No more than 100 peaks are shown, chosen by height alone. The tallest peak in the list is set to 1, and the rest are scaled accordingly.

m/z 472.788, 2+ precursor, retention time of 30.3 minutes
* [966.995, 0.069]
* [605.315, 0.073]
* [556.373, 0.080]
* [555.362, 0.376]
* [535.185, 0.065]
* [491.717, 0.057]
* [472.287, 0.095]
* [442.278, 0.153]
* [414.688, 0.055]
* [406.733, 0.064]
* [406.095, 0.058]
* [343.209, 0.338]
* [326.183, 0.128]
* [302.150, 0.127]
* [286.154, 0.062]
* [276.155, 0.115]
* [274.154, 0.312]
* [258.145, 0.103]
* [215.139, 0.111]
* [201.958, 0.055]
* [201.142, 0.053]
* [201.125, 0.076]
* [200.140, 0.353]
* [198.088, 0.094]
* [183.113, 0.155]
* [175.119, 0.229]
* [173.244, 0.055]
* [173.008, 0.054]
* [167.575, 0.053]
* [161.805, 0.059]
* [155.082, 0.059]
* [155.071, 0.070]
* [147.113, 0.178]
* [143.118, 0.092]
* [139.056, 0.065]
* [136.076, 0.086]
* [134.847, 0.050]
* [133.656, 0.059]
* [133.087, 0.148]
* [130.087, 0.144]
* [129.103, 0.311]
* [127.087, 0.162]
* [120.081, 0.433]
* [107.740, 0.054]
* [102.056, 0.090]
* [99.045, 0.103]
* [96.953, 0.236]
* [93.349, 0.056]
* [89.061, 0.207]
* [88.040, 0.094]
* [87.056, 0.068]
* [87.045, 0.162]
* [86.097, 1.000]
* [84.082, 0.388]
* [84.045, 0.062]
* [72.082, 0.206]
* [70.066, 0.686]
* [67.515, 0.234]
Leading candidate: not identified

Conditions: Enzyme used for proteolysis: trypsin. Dissociation method: HCD.